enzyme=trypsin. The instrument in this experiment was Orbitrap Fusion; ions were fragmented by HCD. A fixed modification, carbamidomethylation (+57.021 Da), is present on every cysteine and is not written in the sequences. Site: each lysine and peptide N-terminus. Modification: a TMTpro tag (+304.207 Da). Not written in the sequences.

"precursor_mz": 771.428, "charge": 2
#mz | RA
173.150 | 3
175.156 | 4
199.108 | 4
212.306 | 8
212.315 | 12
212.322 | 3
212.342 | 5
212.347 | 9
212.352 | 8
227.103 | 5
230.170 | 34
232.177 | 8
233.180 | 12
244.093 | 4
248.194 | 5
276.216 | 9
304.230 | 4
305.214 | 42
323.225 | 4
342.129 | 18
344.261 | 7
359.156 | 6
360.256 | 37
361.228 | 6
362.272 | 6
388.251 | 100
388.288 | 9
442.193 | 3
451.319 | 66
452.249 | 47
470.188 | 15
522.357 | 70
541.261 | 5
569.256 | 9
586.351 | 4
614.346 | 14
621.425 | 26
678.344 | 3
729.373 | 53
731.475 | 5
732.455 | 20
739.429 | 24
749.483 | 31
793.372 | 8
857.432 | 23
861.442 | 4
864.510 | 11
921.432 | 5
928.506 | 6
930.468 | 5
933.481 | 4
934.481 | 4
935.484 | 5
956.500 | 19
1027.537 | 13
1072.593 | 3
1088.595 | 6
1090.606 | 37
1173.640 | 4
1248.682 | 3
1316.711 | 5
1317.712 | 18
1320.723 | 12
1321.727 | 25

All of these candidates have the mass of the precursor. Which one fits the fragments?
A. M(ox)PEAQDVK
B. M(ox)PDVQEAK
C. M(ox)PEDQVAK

C - M(ox)PEDQVAK. In terms of matched b and y ions, the counts are 5 for A, 4 for B and 10 for C.

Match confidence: 99%
Peak labels: tag ion 305.214 | internal PED 342.129 | y1 451.319 | b1 452.249 | internal PEDQ 470.188 | y2 522.357 | internal PEDQV 569.256 | b3-CH4SO 614.346 | y3 621.425 | b3 678.344 | b4-CH4SO 729.373 | y4-H2O 731.475 | y4-NH3 732.455 | p-CH4SO²⁺ 739.429 | y4 749.483 | b4 793.372 | b5-CH4SO 857.432 | y5 864.510 | b5 921.432 | b6-CH4SO 956.500 | b7-CH4SO 1027.537 | y7-H2O 1072.593 | y7 1090.606